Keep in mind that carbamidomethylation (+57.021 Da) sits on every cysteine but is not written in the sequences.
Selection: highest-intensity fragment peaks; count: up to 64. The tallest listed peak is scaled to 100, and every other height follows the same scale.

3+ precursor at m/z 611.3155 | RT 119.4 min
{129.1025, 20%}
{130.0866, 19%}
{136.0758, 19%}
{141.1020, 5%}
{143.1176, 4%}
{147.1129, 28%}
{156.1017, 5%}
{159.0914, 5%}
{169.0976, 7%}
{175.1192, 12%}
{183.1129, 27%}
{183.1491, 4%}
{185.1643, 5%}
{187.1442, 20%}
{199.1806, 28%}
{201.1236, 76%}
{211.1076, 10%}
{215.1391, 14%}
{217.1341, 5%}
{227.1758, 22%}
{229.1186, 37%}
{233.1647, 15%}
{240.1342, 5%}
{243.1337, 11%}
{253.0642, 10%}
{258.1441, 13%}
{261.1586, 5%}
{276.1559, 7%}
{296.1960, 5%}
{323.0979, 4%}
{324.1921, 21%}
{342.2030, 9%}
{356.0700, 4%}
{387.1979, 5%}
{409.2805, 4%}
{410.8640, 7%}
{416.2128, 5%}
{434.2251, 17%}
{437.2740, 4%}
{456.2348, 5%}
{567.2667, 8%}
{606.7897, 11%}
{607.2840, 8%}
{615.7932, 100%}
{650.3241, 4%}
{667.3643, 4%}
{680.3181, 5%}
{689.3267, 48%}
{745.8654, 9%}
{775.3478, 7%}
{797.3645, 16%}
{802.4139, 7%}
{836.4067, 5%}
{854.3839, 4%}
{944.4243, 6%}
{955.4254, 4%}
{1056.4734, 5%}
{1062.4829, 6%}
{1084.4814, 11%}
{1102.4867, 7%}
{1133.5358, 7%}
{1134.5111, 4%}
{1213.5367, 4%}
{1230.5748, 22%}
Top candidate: EVLLFPAMRPEDGTEK [0.99]
Mods: none | Chemical formula: C81H130N20O26S | Calculated mass: 1830.9186 Da | Precursor mass error: +3.3 ppm | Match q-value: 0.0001 | Measured neutral mass: 1830.925 Da | Stretches of unproven order: E1-V2, M8-R9, P10-D12, G13-T14
Fragment matches: y1 at 147.1129, y2 at 276.1559, y4 at 434.2251, y7 at 775.3478, y9 at 1062.4829, y10 at 1133.5358, y10^2 at 567.2667, y11 at 1230.5748, y11^2 at 615.7932, y12^2 at 689.3267, y13^2 at 745.8654, y14^2 at 802.4139, b2 at 229.1186, b3 at 342.2030, y1-H2O at 129.1025, y1-NH3 at 130.0866, y2-H2O at 258.1441, y4-H2O at 416.2128, y11-H2O^2 at 606.7897, y11-NH3^2 at 607.2840, y12-H2O^2 at 680.3181, b2-H2O at 211.1076, b3-H2O at 324.1921, b4-H2O at 437.2740, a2 at 201.1236, int. PA-CO at 141.1020, int. PA at 169.0976, int. LL-CO at 199.1806, int. LL at 227.1758, int. LF-CO at 233.1647, int. LF at 261.1586

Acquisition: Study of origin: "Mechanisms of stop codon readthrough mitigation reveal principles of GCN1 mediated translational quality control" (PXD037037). The study covers Caenorhabditis elegans and Homo sapiens. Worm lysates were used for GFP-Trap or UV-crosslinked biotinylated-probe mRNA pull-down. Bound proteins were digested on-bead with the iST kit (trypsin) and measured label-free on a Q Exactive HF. The digest was prepared with trypsin. The fragmentation method was HCD, and the measurements were made on Q Exactive HF.